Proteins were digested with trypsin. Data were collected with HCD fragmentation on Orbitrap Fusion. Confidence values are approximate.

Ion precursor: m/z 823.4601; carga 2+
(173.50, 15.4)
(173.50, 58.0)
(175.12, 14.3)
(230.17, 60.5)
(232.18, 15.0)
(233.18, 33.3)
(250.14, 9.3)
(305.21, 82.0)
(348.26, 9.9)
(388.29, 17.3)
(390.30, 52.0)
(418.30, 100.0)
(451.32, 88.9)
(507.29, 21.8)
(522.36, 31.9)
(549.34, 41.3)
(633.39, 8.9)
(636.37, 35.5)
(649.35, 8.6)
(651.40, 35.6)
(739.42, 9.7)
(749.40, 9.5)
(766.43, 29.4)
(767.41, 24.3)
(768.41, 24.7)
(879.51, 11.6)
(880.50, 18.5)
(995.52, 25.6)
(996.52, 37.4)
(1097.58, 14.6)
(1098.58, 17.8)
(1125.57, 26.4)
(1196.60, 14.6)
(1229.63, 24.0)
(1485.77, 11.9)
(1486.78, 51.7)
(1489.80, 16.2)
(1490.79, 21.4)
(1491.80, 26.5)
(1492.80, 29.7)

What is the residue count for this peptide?
9 residues long.

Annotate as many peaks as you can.
451.32: y1
522.36: y2
651.40: y3
766.43: y4
879.51: y5
1097.58: y7
418.30: b1
549.34: b2
636.37: b3
767.41: b4
880.50: b5
995.52: b6
633.39: y3-H2O
749.40: b4-H2O
390.30: a1
739.42: a4
305.21: intact tag
1098.58: y7 M+1

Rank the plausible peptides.
(tmtpro)-IMSMIDEAK(tmtpro), confident, 99%

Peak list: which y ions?
y1, y2, y3, y4, y5 and y7.

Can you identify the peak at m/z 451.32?
The ion y1 gives the peak at m/z 451.32; it corresponds to the last residue (K), charge 1+.

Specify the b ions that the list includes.
b1, b2, b3, b4, b5 and b6.

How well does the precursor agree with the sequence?
Theoretical m/z 823.4611; mass error -1.2 ppm.